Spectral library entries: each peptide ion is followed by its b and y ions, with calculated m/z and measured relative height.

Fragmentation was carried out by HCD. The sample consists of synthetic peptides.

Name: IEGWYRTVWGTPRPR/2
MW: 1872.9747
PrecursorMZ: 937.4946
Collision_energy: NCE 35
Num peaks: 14
175.1190 461 y1
243.1339 192 b2
272.1717 845 y2
300.1554 307 b3
486.2347 154 b4
525.3256 192 y4
787.9206 269 y12^2
801.9124 577 b13^2
805.3992 230 b6
816.4313 999 y13^2
850.4388 768 b14^2
869.4741 269 y7
1069.5901 154 y9
1349.6637 269 b11

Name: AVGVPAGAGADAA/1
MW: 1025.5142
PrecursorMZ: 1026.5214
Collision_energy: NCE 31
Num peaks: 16
171.1128 60 b2
228.1343 160 b3
276.1190 20 y3
327.2027 50 b4
404.1776 20 y5
424.2554 20 b5
475.2147 20 y6
495.2926 20 b6
532.2361 110 y7
552.3140 30 b7
603.2733 40 y8
623.3511 50 b8
700.3260 999 y9
751.4097 20 b10
799.3945 20 y10
866.4366 20 b11

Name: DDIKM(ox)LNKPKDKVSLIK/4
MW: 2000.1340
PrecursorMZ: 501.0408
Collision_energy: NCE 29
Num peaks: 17
147.1128 777 y1
231.0612 444 b2
260.1969 222 y2
344.2418 111 y6^2
460.3130 999 y4
481.5939 333 b12^3
510.6410 222 y13^3
514.3292 888 y9^2
514.6167 555 b13^3
553.3393 888 y14^3
559.3813 333 y5
578.3766 111 y10^2
581.3221 333 b15^3
591.0340 888 y15^3
619.0168 333 b16^3
629.3763 222 y16^3
721.8872 222 b12^2

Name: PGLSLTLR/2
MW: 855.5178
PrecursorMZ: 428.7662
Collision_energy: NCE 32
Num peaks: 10
155.0815 479 b2
175.1190 744 y1
268.1656 71 b3
288.2030 235 y2
355.1976 31 b4
389.2507 92 y3
502.3347 143 y4
589.3668 560 y5
702.4509 285 y6
759.4723 999 y7

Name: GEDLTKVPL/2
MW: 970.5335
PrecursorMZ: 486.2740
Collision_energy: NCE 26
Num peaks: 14
132.1019 30 y1
187.0713 290 b2
229.1547 999 y2
302.0983 300 b3
328.2231 70 y3
393.2420 10 y7^2
415.1823 40 b4
420.7267 70 b8^2
456.3181 80 y4
516.2300 80 b5
644.3250 50 b6
670.4498 70 y6
743.3934 539 b7
785.4767 150 y7

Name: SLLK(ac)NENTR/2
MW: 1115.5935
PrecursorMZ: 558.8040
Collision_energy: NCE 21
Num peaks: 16
175.1190 40 y1
201.1234 290 b2
276.1666 40 y2
314.2074 140 b3
390.2096 70 y3
402.2039 90 y6^2
458.7460 999 y7^2
484.3130 170 b4
515.2880 70 y8^2
519.2521 90 y4
598.3559 30 b5
633.2951 509 y5
727.3985 20 b6
803.4006 480 y6
841.4414 20 b7
916.4847 380 y7

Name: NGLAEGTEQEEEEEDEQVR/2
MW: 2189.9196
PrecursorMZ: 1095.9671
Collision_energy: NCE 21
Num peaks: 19
175.1190 666 y1
285.1557 999 b3
356.1928 666 b4
402.2459 333 y3
485.2354 666 b5
531.2885 333 y4
646.3155 666 y5
775.3581 666 y6
904.4007 666 y7
918.3743 666 y15^2
953.8929 999 y16^2
1029.4484 333 b10
1033.4432 666 y8
1162.4858 666 y9
1291.5284 666 y10
1419.5870 666 y11
1548.6296 666 y12
1706.6987 999 y14
1835.7413 333 y15

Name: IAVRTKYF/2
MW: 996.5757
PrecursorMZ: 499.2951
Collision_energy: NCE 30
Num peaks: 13
166.0863 333 y1
185.1284 333 b2
329.1496 481 y2
335.2239 37 b6^2
407.2345 37 y6^2
416.7556 999 b7^2
440.2980 74 b4
442.7531 296 y7^2
669.4406 999 b6
714.3933 111 y5
813.4617 370 y6
832.5040 259 b7
884.4988 555 y7

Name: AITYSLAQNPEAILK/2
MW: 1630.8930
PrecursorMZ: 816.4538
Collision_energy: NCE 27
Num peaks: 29
147.1128 100 y1
185.1284 200 b2
260.1969 280 y2
286.1761 280 b3
373.2809 100 y3
444.3181 90 y4
449.2395 20 b4
492.2797 20 y9^2
536.2715 150 b5
548.8217 20 y10^2
573.3607 20 y5
592.3377 30 y11^2
649.3555 70 b6
670.4134 450 y6
673.8694 70 y12^2
720.3926 60 b7
724.3932 80 y13^2
784.4564 410 y7
848.4512 30 b8
912.5149 490 y8
962.4942 60 b9
983.5520 999 y9
1096.6361 400 y10
1183.6681 649 y11
1188.5895 30 b11
1259.6266 20 b12
1346.7314 210 y12
1372.7107 20 b13
1447.7792 170 y13

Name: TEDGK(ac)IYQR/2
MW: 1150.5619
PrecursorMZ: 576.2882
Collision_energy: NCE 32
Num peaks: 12
175.1190 130 y1
231.0975 310 b2
303.1775 100 y2
375.2189 40 y5^2
461.2431 50 y7^2
466.2408 390 y3
525.7643 30 y8^2
579.3250 290 y4
749.4304 90 y5
806.4519 200 y6
921.4789 999 y7
1050.5215 30 y8

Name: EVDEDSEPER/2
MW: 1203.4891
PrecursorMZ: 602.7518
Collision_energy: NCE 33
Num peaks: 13
175.1190 220 y1
229.1183 150 b2
304.1616 50 y2
309.1481 10 y5^2
344.1452 40 b3
401.2143 849 y3
530.2569 180 y4
538.2305 20 y9^2
617.2889 619 y5
732.3159 669 y6
861.3585 290 y7
976.3854 999 y8
1075.4539 30 y9

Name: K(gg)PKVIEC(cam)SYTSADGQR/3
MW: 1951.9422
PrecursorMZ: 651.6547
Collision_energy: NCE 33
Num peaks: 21
175.1190 110 y1
340.1979 50 b2
360.1990 460 y3
405.2476 50 b6^2
468.2929 40 b3
475.2259 230 y4
485.2629 40 b7^2
528.7789 50 b8^2
546.2631 310 y5
567.3613 160 b4
610.3106 60 b9^2
633.2951 869 y6
680.4454 140 b5
734.3428 999 y7
809.4880 180 b6
897.4061 260 y8
969.5186 90 b7
984.4381 240 y9
1056.5507 180 b8
1144.4688 70 y10
1219.6140 50 b9

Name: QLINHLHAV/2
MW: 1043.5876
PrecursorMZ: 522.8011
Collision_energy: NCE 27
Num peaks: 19
118.0863 89 y1
189.1234 379 y2
242.1499 480 b2
326.1823 569 y3
345.6877 164 y6^2
355.2340 126 b3
402.2298 202 y7^2
428.7430 392 b7^2
439.2664 215 y4
458.7718 126 y8^2
464.2616 607 b8^2
469.2769 51 b4
576.3253 329 y5
606.3358 51 b5
690.3682 607 y6
719.4199 177 b6
803.4523 999 y7
856.4788 114 b7
916.5363 114 y8